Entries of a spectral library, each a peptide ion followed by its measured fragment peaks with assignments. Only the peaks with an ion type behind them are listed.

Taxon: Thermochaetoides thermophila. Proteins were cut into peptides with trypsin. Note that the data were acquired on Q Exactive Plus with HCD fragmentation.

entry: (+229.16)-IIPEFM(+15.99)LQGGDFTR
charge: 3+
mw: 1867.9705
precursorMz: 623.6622
mz_values: [120.080, 175.118, 227.102, 230.169, 259.139, 276.165, 295.110, 343.253, 381.678, 423.234, 428.341, 456.337, 521.202, 538.260, 595.282, 602.330, 652.303, 654.438, 682.432, 762.350, 763.336, 780.362, 801.506, 811.491, 829.500, 893.446, 912.536, 976.544]
intensity_values: [521, 91, 34, 51, 43, 42, 48, 156, 55, 242, 34, 590, 48, 36, 120, 67, 910, 83, 999, 84, 270, 501, 124, 77, 690, 447, 87, 188]
ion: ["imm(F)", "y(1)", "int. PE", "intact tag", "y(2)-NH3", "y(2)", "int. FM(+15.99)", "b(1)", "y(7)-H2O++", "y(3)", "a(2)", "b(2)", "int. PEFM(+15.99)", "y(4)", "y(5)", "parent-CH4SO+++", "y(6)", "a(4)", "b(4)", "y(7)-H2O", "y(7)-NH3", "y(7)", "a(5)", "b(5)-H2O", "b(5)", "y(8)", "b(6)-CH4SO", "b(6)"]
Probability: 0.99

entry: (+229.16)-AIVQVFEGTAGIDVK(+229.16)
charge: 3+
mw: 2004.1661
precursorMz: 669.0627
mz_values: [120.080, 230.170, 277.117, 376.274, 475.342, 513.360, 590.370, 641.417, 703.452, 740.486, 760.475, 831.509, 887.552, 989.580, 1016.592]
intensity_values: [999, 328, 152, 639, 405, 136, 822, 722, 188, 987, 801, 228, 354, 156, 223]
ion: ["imm(F)", "intact tag", "int. FE", "y(1)", "y(2)", "b(3)", "y(3)", "b(4)", "y(4)", "b(5)", "y(5)", "y(6)", "b(6)", "y(8)", "b(7)"]
Probability: 0.99